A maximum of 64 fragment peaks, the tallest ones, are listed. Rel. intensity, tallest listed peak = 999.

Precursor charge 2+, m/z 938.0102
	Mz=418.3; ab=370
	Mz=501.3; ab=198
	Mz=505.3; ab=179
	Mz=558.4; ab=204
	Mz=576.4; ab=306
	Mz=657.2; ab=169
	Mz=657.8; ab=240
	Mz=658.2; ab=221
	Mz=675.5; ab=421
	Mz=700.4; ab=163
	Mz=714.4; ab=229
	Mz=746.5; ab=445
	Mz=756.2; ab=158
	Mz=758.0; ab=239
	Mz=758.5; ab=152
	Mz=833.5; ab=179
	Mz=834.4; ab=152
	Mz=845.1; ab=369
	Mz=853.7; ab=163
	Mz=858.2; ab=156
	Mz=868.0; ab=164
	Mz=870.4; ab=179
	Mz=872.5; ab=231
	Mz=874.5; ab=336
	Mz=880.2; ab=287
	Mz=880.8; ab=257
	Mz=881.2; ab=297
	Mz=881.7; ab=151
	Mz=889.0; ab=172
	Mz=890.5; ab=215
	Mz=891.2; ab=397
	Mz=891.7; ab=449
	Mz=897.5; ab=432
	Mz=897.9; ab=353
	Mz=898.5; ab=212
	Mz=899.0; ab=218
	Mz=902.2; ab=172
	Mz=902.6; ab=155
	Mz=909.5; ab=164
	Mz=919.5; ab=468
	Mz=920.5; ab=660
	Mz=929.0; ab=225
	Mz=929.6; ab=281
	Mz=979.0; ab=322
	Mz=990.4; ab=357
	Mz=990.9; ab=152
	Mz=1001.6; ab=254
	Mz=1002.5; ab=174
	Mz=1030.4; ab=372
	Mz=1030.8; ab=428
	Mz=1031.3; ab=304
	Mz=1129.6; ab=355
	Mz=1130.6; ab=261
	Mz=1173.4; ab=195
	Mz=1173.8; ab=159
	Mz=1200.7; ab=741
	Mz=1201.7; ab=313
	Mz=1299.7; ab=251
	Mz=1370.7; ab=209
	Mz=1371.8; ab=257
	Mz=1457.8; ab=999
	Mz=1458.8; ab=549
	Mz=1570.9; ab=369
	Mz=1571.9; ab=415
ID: [+304.2054]-LSAVAQSTVYAFSAR [0.99]
Modified residues: an iTRAQ 8-plex tag on the N-terminus
Formula: C77[13C]7H135N22[15N]O25
Theoretical neutral mass: 1874.0205 Da
Mass error: -7.8 ppm
Share of listed intensity explained: 38%
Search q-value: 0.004
From protein: Glutathione peroxidase 1 (Gpx1, P04041)
Residues: 6-20
Species: Rattus norvegicus
Residues the ladder does not order: S7-V9, Y10-R15
What each peak is: b_1 at 418.3, y_9++ at 501.3, b_2 at 505.3, b_3-H2O at 558.4, b_3 at 576.4, b_4 at 675.5, y_6 at 714.4, b_5 at 746.5, b_6 at 874.5, p-H2O++ at 929.0, y_9 at 1001.6, y_9 iso1 at 1002.5, y_10 at 1129.6, y_10 iso1 at 1130.6, y_11 at 1200.7, y_11 iso1 at 1201.7, y_12 at 1299.7, y_13 at 1370.7, y_14 at 1457.8, y_14 iso1 at 1458.8

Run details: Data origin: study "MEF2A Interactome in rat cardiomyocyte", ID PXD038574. The sample material stems from Rattus norvegicus. Sample conditions: strain: Sprague Dawley; material: primary neonatal cardiomyocytes; treatment: anti-Flag immunoprecipitation; medium: DMEM/F12 with 10% fetal bovine serum; mixed conditions: 3 Flag-MEF2A transfected and 3 non-transfected control IPs. Peptides were produced with trypsin as the protease. Acquisition: CID on Orbitrap Fusion. The fragment scans are low resolution (about ±0.5 m/z).